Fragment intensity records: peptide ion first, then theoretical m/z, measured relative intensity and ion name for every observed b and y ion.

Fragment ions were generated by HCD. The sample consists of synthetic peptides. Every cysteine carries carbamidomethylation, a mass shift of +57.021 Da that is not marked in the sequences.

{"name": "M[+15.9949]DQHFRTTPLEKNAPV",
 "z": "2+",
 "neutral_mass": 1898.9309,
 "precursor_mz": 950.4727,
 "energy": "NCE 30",
 "mz": [843.407,807.888,215.139,750.867,686.819,819.442,528.314,1033.452,1372.631,1243.589,286.176,528.187,867.493,622.298,891.933,1685.806,517.230,675.255],
 "intensity": [100,57,50,30,25,12,11,11,9,9,8,8,6,6,5,4,4,4],
 "ion": ["b14++","b13++","y2","b12++","b11++","y14++","y5","b8","b11","b10","y3","b4","y8","b10++","b15++","b14","b8++","b5"]}

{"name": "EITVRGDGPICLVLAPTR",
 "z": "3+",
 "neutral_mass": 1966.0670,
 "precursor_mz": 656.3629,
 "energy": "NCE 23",
 "mz": [557.341,656.340,444.257,599.798,705.874,373.219,769.493,1038.558,929.524,862.977,465.266,762.416,762.919,1198.589,519.783,243.134,797.935,463.241,1311.673,328.708,828.421,599.351,385.250,344.182],
 "intensity": [100,80,60,35,35,27,25,19,16,15,11,10,7,6,6,6,6,5,5,4,4,1,1,1],
 "ion": ["y5","b12++","y4","b11++","b13++","y3","y7","b10","y8","y16++","y8++","b14++","y14++","b11","b10++","b2","b15++","b9++","b12","y6++","b8","b5","y7++","b3"]}

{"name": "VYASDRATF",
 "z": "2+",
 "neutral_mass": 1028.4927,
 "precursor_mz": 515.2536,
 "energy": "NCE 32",
 "mz": [767.368,696.331,930.432,263.139,166.086,494.272,609.299,763.373,267.134,864.421,692.336,334.176,465.719,382.190],
 "intensity": [100,28,28,18,9,5,4,1,1,1,1,1,1,1],
 "ion": ["y7","y6","y8","b2","y1","y4","y5","b7","y2","b8","b6","b3","y8++","b7++"]}

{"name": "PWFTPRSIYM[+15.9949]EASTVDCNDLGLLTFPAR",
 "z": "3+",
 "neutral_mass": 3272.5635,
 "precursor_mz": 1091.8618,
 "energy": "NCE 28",
 "mz": [343.209,284.139,874.515,704.409,591.325,490.277,175.119,712.837,987.599,748.356,431.208,1216.668,1102.625,648.316,1376.699,1590.794,532.255,1424.667,817.493,1495.704,1495.723,785.409],
 "intensity": [100,83,83,71,55,48,46,36,36,35,32,27,26,23,21,21,19,19,19,17,17,13],
 "ion": ["y3","b2","y8","y6","y5","y4","y1","b11++","y9","b12++","b3","y11","y10","b10++","y12","y14","b4","b11","y7","b12","y26++","b6"]}

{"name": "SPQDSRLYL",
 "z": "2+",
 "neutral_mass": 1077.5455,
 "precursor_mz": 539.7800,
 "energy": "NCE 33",
 "mz": [496.264,766.409,894.468,651.382,185.092,784.395,132.102,671.311,295.165,392.701,336.159,947.458,428.178,474.233,991.521,564.350,313.151,447.738,515.210],
 "intensity": [100,80,80,53,26,15,14,11,11,9,9,6,5,5,5,4,4,2,1],
 "ion": ["y8++","y6","y7","y5","b2","b7","y1","b6","y2","b7++","b6++","b8","b4","b8++","y8","y4","b3","y7++","b5"]}

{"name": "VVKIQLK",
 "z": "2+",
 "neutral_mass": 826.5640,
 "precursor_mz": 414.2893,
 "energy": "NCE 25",
 "mz": [629.434,364.755,501.340,315.221,199.144,728.503,147.113,388.255,260.197,681.466,440.323,568.382,327.239],
 "intensity": [100,26,24,24,22,21,5,5,3,3,2,2,1],
 "ion": ["y5","y6++","y4","y5++","b2","y6","y1","y3","y2","b6","b4","b5","b3"]}